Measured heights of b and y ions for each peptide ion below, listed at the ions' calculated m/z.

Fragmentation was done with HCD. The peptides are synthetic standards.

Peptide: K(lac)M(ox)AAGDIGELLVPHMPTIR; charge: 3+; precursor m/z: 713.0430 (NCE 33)
```
'175.119','247' y1
'288.203','46' y2
'348.159','62' b2
'377.705','93' y6(2+)
'419.196','73' b3
'426.231','219' y7(2+)
'486.303','157' y4
'617.344','96' y5
'662.281','77' b6
'775.365','61' b7
'832.387','59' b8
'851.456','999' y7
'950.524','153' y8
'961.430','179' b9
'1063.608','71' y9
'1176.692','48' y10
```

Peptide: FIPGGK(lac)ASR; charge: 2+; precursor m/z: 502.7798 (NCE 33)
```
'175.119','31' y1
'261.160','35' b2
'262.151','11' y2
'333.188','19' y3
'372.704','999' y7(2+)
'533.304','13' y4
'590.326','73' y5
'647.347','296' y6
'743.409','7' b7
'744.400','567' y7
```

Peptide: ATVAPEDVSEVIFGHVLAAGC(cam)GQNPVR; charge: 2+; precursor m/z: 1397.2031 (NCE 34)
```
'173.092','107' b2
'175.119','302' y1
'272.160','277' b3
'343.198','289' b4
'371.240','254' y3
'485.283','139' y4
'670.363','196' y6
'684.320','54' b7
'783.388','104' b8
'830.394','132' y7
'887.415','565' y8
'958.452','722' y9
'999.463','83' b10
'1006.013','125' y19(2+)
'1029.489','782' y10
'1055.547','86' y20(2+)
'1098.531','72' b11
'1142.573','965' y11
'1211.615','83' b12
'1226.108','355' y23(2+)
'1241.642','635' y12
'1261.626','120' y24(2+)
'1361.684','83' y26(2+)
'1378.701','466' y13
'1435.722','884' y14
'1552.764','103' b15
'1582.791','999' y15
'1651.833','101' b16
'1695.875','592' y16
'1764.917','65' b17
'1794.943','204' y17
'1835.954','65' b18
'1923.986','119' y18
```

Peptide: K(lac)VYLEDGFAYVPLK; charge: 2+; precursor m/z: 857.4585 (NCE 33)
```
'147.113','271' y1
'260.197','91' y2
'300.192','726' b2
'357.250','999' y3
'456.318','181' y4
'463.255','435' b3
'576.339','39' b4
'619.381','90' y5
'690.419','49' y6
'757.401','54' y13(2+)
'837.487','37' y7
'877.430','30' b7
'894.508','139' y8
'1009.535','124' y9
'1138.578','187' y10
'1251.662','128' y11
'1414.725','276' y12
'1513.794','37' y13
```

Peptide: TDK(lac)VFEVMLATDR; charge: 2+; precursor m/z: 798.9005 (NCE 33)
```
'175.119','196' y1
'217.082','56' b2
'290.146','36' y2
'391.194','56' y3
'417.198','595' b3
'462.231','133' y4
'516.266','61' b4
'575.315','88' y5
'663.335','18' b5
'706.355','256' y6
'792.377','20' b6
'805.424','233' y7
'934.466','275' y8
'1081.535','999' y9
'1180.603','355' y10
'1380.719','48' y11
```

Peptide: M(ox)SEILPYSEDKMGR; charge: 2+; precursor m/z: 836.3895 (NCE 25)
```
'232.140','30' y2
'235.075','130' b2
'364.117','190' b3
'477.201','320' b4
'491.276','30' y4
'541.750','50' y9(2+)
'590.285','150' b5
'598.292','50' y10(2+)
'606.303','40' y5
'654.834','20' y11(2+)
'822.377','30' y7
'985.441','30' y8
'1082.494','999' y9
'1195.578','220' y10
'1308.662','90' y11
'1437.704','20' y12
```

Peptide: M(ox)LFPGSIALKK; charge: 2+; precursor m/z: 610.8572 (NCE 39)
```
'147.113','170' y1
'261.127','729' b2
'275.208','220' y2
'388.292','150' y3
'407.263','160' y8(2+)
'408.195','549' b3
'459.329','230' y4
'572.413','50' y5
'659.445','70' y6
'716.466','170' y7
'813.519','999' y8
'960.588','210' y9
'1073.672','20' y10
```

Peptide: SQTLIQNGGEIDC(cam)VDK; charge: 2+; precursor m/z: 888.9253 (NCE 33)
```
'147.113','247' y1
'216.098','934' b2
'262.140','310' y2
'317.146','999' b3
'361.208','106' y3
'430.230','460' b4
'521.239','630' y4
'636.266','422' y5
'749.350','284' y6
'935.414','263' y8
'992.435','753' y9
```

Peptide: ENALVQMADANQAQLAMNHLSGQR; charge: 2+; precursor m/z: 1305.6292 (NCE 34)
```
'175.119','742' y1
'244.093','316' b2
'315.130','999' b3
'360.199','230' y3
'428.214','516' b4
'447.231','548' y4
'560.315','179' y5
'655.341','185' b6
'697.374','221' y6
'811.417','342' y7
'942.457','266' y8
'1013.495','271' y9
'1126.579','262' y10
'1254.637','272' y11
'1325.674','268' y12
```